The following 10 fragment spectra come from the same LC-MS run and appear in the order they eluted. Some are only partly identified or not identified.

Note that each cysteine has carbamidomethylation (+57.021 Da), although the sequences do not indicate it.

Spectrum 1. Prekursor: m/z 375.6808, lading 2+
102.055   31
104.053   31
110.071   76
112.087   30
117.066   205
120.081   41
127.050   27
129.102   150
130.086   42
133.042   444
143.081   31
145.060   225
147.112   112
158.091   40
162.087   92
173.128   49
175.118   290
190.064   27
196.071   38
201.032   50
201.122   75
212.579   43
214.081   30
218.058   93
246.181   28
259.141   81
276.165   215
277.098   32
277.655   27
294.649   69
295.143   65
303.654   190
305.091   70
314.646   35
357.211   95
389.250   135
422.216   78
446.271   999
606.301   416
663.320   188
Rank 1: SGCGLTR
ID confidence: 95%
Theoretical neutral mass: 749.3490 Da
Assigned peaks:
- 175.118: y(1) +R
- 276.165: y(2) +T
- 389.250: y(3) +L
- 446.271: y(4) +G
- 606.301: y(5) +C
- 303.654: y(5)^2
- 663.320: y(6) +G
- 145.060: b(2) +SG
- 305.091: b(3) +C
- 158.091: y(1)-NH3
- 259.141: y(2)-NH3
- 294.649: y(5)-H2O^2
- 295.143: y(5)-NH3^2
- 127.050: b(2)-H2O
- 117.066: a(2)
- 277.098: a(3)
- 190.064: GC-CO internal
- 218.058: GC internal
- 112.087: Imm-R-NH3
- 133.042: Imm-C(cam)

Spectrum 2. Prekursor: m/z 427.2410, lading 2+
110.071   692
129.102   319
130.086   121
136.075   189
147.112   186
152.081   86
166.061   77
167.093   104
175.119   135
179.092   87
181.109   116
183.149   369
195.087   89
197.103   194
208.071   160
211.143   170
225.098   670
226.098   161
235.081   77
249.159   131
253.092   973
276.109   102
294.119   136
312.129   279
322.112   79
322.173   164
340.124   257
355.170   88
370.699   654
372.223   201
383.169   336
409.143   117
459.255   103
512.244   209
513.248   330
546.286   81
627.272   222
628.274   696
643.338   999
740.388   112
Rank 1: unassigned

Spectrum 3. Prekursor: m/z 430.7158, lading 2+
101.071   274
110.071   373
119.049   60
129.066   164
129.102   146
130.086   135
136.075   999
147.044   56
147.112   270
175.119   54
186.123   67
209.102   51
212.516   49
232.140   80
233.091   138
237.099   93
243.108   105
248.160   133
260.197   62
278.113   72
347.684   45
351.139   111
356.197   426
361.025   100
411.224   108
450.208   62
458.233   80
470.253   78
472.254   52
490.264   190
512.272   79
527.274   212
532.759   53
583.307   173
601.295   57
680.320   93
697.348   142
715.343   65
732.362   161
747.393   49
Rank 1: no reliable match

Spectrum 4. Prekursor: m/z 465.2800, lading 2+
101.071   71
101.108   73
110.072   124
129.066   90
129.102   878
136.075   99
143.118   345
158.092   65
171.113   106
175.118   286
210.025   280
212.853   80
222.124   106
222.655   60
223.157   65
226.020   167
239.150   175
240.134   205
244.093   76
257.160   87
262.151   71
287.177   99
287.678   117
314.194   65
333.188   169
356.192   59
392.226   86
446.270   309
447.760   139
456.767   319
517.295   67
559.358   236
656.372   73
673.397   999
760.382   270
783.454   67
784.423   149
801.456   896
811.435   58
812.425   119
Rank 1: KQNLLASR
ID confidence: 99%
Theoretical neutral mass: 928.5454 Da
Assigned peaks:
- 175.118: y(1) +R
- 262.151: y(2) +S
- 333.188: y(3) +A
- 446.270: y(4) +L
- 559.358: y(5) +L
- 673.397: y(6) +N
- 801.456: y(7) +Q
- 257.160: b(2) +KQ
- 158.092: y(1)-NH3
- 656.372: y(6)-NH3
- 783.454: y(7)-H2O
- 784.423: y(7)-NH3
- 392.226: y(7)-H2O^2
- 239.150: b(2)-H2O
- 240.134: b(2)-NH3
- 101.108: a(1)
- 456.767: precursor-NH3^2
- 356.192: QNL internal
- 101.071: Imm-Q

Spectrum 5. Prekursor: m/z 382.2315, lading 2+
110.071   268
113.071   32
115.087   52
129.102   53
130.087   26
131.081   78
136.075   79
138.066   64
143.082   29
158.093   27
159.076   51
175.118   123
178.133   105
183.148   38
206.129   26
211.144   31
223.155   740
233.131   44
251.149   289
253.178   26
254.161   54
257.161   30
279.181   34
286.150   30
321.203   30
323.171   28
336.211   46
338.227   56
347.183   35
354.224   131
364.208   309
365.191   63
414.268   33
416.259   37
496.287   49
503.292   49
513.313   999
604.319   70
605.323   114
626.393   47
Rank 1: HIPIAGR
ID confidence: 80%
Close rivals: something unlisted (confidence 20%)
Assigned peaks:
- 175.118: y(1) +R
- 416.259: y(4) +IAG
- 513.313: y(5) +P
- 257.161: y(5)^2
- 626.393: y(6) +I
- 251.149: b(2) +HI
- 158.093: y(1)-NH3
- 286.150: y(3)-NH3
- 496.287: y(5)-NH3
- 223.155: a(2)
- 183.148: IP-CO internal
- 211.144: IP internal
- 110.071: Imm-H

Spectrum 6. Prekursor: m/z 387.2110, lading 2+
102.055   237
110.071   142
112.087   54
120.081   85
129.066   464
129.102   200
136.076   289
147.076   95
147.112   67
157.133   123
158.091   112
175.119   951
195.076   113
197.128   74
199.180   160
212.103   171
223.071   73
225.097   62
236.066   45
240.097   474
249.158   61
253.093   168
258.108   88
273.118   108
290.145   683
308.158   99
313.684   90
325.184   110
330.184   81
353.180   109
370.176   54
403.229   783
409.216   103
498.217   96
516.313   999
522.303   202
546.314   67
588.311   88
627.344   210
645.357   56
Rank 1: unknown

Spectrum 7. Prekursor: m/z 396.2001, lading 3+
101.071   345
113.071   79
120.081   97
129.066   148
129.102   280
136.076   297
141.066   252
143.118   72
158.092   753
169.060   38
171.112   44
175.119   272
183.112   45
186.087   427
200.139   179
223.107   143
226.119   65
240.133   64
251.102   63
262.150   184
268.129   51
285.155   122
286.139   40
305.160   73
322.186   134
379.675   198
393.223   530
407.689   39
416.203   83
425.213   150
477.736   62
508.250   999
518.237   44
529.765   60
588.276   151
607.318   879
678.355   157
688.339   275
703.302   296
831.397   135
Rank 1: GANLKDYYSR
ID confidence: 98%
Theoretical neutral mass: 1185.5778 Da
Assigned peaks:
- 175.119: y(1) +R
- 262.150: y(2) +S
- 425.213: y(3) +Y
- 588.276: y(4) +Y
- 703.302: y(5) +D
- 831.397: y(6) +K
- 416.203: y(6)^2
- 529.765: y(8)^2 +NL
- 129.066: b(2) +GA
- 158.092: y(1)-NH3
- 407.689: y(6)-NH3^2
- 101.071: a(2)
- 136.076: Imm-Y

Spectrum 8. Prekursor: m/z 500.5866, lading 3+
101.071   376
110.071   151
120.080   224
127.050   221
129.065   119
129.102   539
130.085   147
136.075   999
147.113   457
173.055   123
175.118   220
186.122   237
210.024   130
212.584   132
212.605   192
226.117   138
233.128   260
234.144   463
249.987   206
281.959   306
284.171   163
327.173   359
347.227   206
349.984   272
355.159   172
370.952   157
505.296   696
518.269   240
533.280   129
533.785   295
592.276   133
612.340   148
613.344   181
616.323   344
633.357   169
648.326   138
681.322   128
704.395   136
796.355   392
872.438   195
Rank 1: unidentified

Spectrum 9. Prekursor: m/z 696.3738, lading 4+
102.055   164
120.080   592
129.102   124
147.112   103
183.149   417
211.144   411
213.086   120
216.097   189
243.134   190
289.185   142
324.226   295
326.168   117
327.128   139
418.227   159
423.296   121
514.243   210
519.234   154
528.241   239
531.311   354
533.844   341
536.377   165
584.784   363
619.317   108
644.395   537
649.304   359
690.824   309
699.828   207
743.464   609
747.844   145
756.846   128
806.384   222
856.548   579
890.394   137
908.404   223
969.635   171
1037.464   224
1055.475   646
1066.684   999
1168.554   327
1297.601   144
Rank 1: unidentified

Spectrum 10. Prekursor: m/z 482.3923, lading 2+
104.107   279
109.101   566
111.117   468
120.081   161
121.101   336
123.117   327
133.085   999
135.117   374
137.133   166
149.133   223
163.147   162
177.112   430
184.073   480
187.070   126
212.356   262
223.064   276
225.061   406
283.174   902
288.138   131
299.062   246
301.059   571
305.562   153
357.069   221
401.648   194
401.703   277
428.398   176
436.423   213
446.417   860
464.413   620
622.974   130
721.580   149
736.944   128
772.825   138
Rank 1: none found

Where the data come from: Species in the dataset: Mus musculus and Rattus norvegicus. Recorded for this sample: material: brain plasma membrane-enriched fraction; genotype: TRPC1 knockout; treatment: affinity purification with anti-TRPC1 antibodies (1A+1B); extract: solubilised in ComplexioLyte CL-91. Protein digestion was performed with trypsin.